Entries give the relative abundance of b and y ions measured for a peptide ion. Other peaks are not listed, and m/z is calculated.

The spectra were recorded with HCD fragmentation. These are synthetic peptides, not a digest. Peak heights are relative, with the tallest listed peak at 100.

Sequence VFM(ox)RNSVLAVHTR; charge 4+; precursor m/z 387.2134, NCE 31
• m/z 175.12, Int. 17 y1
• m/z 207.12, Int. 30 y3^2
• m/z 247.14, Int. 4 b2
• m/z 256.65, Int. 16 y4^2
• m/z 276.17, Int. 22 y2
• m/z 292.17, Int. 15 y5^2
• m/z 348.71, Int. 18 y6^2
• m/z 376.18, Int. 5 b6^2
• m/z 398.25, Int. 1 y7^2
• m/z 413.23, Int. 68 y3
• m/z 433.90, Int. 1 y11^3
• m/z 482.93, Int. 7 y12^3
• m/z 512.29, Int. 54 y4
• m/z 567.31, Int. 1 b10^2
• m/z 583.33, Int. 100 y5
• m/z 650.35, Int. 1 y11^2
• m/z 696.42, Int. 64 y6
• m/z 751.36, Int. 25 b6
• m/z 795.48, Int. 2 y7
• m/z 882.52, Int. 1 y8
• m/z 1034.55, Int. 1 b9

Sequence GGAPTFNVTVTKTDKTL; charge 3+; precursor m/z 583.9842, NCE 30
• m/z 115.05, Int. 12 b2
• m/z 132.10, Int. 22 y1
• m/z 186.09, Int. 39 b3
• m/z 233.15, Int. 27 y2
• m/z 283.14, Int. 9 b4
• m/z 353.21, Int. 5 y6^2
• m/z 361.24, Int. 10 y3
• m/z 384.19, Int. 4 b5
• m/z 403.73, Int. 12 y7^2
• m/z 476.27, Int. 6 y4
• m/z 503.79, Int. 15 y9^2
• m/z 553.33, Int. 8 y10^2
• m/z 577.32, Int. 21 y5
• m/z 610.35, Int. 32 y11^2
• m/z 683.88, Int. 62 y12^2
• m/z 705.41, Int. 16 y6
• m/z 734.41, Int. 70 y13^2
• m/z 759.40, Int. 6 b15^2
• m/z 782.93, Int. 100 y14^2
• m/z 806.46, Int. 35 y7
• m/z 905.53, Int. 20 y8
• m/z 1006.58, Int. 39 y9
• m/z 1105.65, Int. 9 y10
• m/z 1219.69, Int. 9 y11
• m/z 1366.76, Int. 4 y12

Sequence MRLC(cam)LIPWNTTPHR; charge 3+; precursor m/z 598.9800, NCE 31
• m/z 175.12, Int. 23 y1
• m/z 201.12, Int. 8 b3^2
• m/z 205.12, Int. 9 y3^2
• m/z 281.14, Int. 10 b4^2
• m/z 337.68, Int. 8 b5^2
• m/z 394.22, Int. 7 b6^2
• m/z 401.23, Int. 2 b3
• m/z 409.23, Int. 29 y3
• m/z 442.75, Int. 7 b7^2
• m/z 456.23, Int. 4 y7^2
• m/z 504.75, Int. 36 y8^2
• m/z 510.28, Int. 15 y4
• m/z 535.79, Int. 4 b8^2
• m/z 561.26, Int. 21 b4
• m/z 611.33, Int. 28 y5
• m/z 674.35, Int. 79 b5
• m/z 725.37, Int. 57 y6
• m/z 742.38, Int. 4 b12^2
• m/z 754.40, Int. 5 y12^2
• m/z 787.43, Int. 100 b6
• m/z 911.45, Int. 20 y7
• m/z 1008.50, Int. 60 y8
• m/z 1070.56, Int. 5 b8